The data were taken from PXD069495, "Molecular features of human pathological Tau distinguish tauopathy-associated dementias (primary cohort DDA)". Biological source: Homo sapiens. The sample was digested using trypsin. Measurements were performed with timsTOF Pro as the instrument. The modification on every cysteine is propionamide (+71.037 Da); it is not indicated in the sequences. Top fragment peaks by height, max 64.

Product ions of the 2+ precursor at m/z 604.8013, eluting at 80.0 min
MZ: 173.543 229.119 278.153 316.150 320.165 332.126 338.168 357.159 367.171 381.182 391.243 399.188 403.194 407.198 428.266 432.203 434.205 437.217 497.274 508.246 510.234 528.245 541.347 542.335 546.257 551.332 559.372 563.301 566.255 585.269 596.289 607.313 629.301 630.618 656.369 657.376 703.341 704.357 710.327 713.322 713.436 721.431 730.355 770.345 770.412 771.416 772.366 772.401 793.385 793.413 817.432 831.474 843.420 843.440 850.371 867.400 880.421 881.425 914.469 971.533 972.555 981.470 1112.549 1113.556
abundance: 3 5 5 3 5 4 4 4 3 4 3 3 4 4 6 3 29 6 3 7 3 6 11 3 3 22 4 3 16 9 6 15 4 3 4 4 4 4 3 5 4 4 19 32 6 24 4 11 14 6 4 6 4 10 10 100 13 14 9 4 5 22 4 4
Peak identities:
mz,ion
229.119,b2
434.205,y7^2+
437.217,y3
566.255,y4
596.289,precursor-NH3^2+
713.322,y5
770.345,y6
772.401,b7
850.371,y7-NH3
867.400,y7
Top candidate: DIIPGFEFDR
Confidence in the match: 99%
Elemental formula: C56H81N13O17
Theoretical neutral mass: 1207.5873 Da
Error: +0.6 ppm
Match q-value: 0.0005
Source protein: Aminopeptidase B (RNPEP, Q9H4A4)
Organism: Homo sapiens
Peptide ends: one end was not made by the enzyme
Order not shown by the fragments: D1-I2, F8-R10